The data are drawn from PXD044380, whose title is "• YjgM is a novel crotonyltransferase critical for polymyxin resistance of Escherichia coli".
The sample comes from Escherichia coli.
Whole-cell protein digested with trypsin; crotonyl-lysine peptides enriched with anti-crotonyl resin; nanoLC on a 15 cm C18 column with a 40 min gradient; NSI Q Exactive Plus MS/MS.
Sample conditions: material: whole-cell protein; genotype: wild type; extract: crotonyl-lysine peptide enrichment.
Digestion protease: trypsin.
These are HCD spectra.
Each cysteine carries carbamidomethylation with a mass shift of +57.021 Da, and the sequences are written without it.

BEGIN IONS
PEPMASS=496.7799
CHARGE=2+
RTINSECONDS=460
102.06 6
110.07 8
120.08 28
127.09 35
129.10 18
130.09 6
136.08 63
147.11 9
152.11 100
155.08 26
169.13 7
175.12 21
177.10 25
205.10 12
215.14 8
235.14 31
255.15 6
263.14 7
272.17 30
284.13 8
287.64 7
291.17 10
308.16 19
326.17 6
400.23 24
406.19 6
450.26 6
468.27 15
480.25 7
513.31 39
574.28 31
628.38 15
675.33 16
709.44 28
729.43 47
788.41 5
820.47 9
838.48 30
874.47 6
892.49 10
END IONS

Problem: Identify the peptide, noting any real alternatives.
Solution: GPEK[+68.0262]IQPR
Estimated confidence: confident

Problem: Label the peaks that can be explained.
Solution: 102.06 = imm. E | 127.09 = a2 | 155.08 = b2 | 175.12 = y1 | 255.15 = y2-NH3 | 272.17 = y2 | 284.13 = b3 | 400.23 = y3 | 468.27 = y7^2 | 480.25 = b4 | 513.31 = y4 | 709.44 = y5 | 820.47 = y6-H2O | 838.48 = y6

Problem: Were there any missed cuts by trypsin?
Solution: The peptide contains none.

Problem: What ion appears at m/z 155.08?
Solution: Ion b2 is the peak at m/z 155.08: the first 2 residues (GP), charge 1+.